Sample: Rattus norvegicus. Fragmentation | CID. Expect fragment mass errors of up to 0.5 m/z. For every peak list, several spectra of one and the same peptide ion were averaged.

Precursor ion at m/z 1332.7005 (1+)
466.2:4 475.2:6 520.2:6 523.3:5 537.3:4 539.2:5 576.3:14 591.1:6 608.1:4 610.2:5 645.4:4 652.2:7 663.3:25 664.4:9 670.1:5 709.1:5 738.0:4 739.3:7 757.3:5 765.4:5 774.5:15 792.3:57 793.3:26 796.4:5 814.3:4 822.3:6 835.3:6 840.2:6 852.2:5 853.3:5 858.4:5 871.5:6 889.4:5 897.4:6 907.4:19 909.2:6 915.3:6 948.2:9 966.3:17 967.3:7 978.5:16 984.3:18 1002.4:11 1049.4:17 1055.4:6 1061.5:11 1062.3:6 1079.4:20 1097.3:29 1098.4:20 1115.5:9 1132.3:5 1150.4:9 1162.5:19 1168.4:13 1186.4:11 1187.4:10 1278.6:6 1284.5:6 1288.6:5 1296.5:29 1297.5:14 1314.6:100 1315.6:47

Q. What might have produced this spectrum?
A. GILAADESTGSIAK
ID confidence: near certain

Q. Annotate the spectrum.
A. {"576.3": "y6", "663.3": "y7", "792.3": "y8", "907.4": "y9", "978.5": "y10", "1049.4": "y11", "1162.5": "y12", "1002.4": "b11", "1115.5": "b12", "1186.4": "b13", "739.3": "b8-18", "897.4": "b10-18", "984.3": "b11-18", "1168.4": "b13-18", "1314.6": "precursor-18", "664.4": "y7 M+1", "793.3": "y8 M+1"}

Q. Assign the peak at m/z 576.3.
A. The ion at m/z 576.3 is y6, corresponding to the last 6 residues (TGSIAK), charge 1+.

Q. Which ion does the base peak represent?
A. The identity of the m/z 1314.6 peak is precursor-18: the whole peptide after loss of water.

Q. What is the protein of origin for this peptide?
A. Fructose-bisphosphate aldolase A (Aldoa, P05065), residues 29 to 42.

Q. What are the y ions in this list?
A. y6, y7, y8, y9, y10, y11 and y12.